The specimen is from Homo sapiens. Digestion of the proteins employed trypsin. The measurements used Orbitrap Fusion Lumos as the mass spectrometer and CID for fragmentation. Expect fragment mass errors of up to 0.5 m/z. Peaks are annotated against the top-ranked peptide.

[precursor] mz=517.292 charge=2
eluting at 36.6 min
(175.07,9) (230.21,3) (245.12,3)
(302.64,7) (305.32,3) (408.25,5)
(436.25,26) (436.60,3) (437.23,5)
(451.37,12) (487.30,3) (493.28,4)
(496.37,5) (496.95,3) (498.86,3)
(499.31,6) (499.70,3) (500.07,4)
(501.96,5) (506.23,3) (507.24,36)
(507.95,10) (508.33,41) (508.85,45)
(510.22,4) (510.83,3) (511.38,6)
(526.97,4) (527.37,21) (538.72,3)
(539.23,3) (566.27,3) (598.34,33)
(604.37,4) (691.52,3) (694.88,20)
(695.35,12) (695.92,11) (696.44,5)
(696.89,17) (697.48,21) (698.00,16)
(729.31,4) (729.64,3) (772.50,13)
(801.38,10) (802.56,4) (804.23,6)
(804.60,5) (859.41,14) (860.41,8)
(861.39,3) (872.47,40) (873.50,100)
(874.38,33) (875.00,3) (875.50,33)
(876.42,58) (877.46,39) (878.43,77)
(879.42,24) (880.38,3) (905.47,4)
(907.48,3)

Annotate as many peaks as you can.
y1 175.07, y2-NH3 245.12, a1 408.25, b1 436.25, b2 507.24, p-H2O++ 508.33, y5-NH3 510.22, y5 527.37, y6 598.34, b3 604.37, b5 772.50, b6 859.41, b6 M+1 860.41

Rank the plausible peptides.
[TMTpro]-MAPPASR, fairly confident, 90%

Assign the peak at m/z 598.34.
The m/z 598.34 peak is y6, meaning the last 6 residues (APPASR), charge 1+.

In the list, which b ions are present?
b1, b2, b3, b5 and b6.